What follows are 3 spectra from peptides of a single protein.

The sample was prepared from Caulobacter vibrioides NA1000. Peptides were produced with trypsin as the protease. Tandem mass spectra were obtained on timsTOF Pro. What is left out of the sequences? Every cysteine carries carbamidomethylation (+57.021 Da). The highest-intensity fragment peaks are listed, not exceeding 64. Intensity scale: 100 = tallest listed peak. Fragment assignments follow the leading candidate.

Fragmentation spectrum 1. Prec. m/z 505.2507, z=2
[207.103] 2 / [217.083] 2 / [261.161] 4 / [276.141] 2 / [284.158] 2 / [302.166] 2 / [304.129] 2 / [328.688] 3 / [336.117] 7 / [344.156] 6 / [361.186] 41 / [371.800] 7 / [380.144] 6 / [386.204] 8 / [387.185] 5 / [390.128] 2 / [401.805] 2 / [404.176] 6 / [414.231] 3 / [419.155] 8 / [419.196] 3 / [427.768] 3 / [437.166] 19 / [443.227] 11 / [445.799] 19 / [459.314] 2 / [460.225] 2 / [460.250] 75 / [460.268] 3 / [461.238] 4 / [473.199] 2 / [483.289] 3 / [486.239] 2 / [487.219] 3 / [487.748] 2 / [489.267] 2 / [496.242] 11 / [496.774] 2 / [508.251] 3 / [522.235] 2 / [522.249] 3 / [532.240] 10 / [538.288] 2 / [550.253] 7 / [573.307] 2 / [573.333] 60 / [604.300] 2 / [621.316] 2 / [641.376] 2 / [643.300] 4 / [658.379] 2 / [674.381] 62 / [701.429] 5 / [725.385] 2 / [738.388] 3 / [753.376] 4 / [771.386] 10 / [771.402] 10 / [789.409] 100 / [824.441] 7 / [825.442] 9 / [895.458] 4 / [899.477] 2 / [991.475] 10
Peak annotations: y3 361.186, y4 460.250, y5 573.333, y6 674.381, y7 789.409, b3 336.117, b4 437.166, b5 550.253, y3-NH3 344.156, y4-NH3 443.227, y6-H2O²⁺ 328.688, y7-H2O 771.402, y7-H2O²⁺ 386.204, b4-H2O 419.155, b5-H2O 532.240, parent-H2O²⁺ 496.242, internal-DT 217.083, internal-YDT 380.144
Leading candidate: GYDTLVGER
Assignment confidence: 99%
Lower-ranked matches: n/a

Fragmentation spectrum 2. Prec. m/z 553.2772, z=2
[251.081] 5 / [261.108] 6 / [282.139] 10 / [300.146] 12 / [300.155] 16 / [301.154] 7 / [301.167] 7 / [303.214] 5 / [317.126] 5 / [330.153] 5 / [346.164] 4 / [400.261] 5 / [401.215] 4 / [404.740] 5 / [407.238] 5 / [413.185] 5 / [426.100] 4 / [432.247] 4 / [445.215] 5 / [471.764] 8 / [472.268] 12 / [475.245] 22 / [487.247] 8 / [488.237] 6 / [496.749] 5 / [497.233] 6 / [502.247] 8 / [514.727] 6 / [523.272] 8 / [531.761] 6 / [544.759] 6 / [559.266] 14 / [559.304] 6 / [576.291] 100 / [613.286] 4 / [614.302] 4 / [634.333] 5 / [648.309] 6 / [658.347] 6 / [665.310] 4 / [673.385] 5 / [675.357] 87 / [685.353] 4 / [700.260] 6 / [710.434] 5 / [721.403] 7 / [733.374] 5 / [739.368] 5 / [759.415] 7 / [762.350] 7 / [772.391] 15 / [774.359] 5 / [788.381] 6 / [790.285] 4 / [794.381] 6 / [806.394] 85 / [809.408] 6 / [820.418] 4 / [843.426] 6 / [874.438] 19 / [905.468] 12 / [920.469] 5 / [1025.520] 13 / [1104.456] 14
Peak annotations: y3 475.245, y4 576.291, y5 675.357, y6 806.394, y7 905.468, b3 300.155, y4-NH3 559.266, y6-H2O 788.381, b4-H2O 413.185, parent-NH3²⁺ 544.759
Leading candidate: EAVMVTWNR
Assignment confidence: 99%
Lower-ranked matches: n/a

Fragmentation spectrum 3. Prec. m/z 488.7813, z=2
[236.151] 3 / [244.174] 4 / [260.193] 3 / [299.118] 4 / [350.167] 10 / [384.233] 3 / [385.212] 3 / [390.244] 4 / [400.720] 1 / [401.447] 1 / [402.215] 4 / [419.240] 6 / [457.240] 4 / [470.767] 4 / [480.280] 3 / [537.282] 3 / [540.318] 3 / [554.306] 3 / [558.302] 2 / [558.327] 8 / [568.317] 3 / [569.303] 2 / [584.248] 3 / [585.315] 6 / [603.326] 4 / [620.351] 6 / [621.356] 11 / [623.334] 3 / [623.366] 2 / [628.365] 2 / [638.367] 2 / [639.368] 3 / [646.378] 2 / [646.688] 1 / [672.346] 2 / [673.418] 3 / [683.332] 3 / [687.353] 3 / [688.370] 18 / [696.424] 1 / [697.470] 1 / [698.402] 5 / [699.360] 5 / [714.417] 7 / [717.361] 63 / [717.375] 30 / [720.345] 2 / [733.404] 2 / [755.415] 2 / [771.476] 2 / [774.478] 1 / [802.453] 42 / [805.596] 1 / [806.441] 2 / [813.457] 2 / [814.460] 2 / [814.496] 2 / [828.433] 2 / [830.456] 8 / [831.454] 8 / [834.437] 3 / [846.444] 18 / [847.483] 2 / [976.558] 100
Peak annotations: y2 260.193, y5 558.327, y6 714.417, b3 419.240, b5 603.326, b6 717.361, b7 830.456, y5-H2O 540.318, y6-H2O 696.424, b3-NH3 402.215, b5-H2O 585.315, b6-H2O 699.360, a7 802.453, parent 976.558, b7+i 831.454
Leading candidate: YVRPSNLK
Assignment confidence: 98%
Lower-ranked matches: n/a

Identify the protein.
Multidrug resistance ABC transporter, ATP-binding and permease components (CCNA_03533, A0A0H3CF72).

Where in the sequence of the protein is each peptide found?
YVRPSNLK (201-208), EAVMVTWNR (252-260), GYDTLVGER (483-491).

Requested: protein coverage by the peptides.
Residue count: 26 covered of 597 total (4%).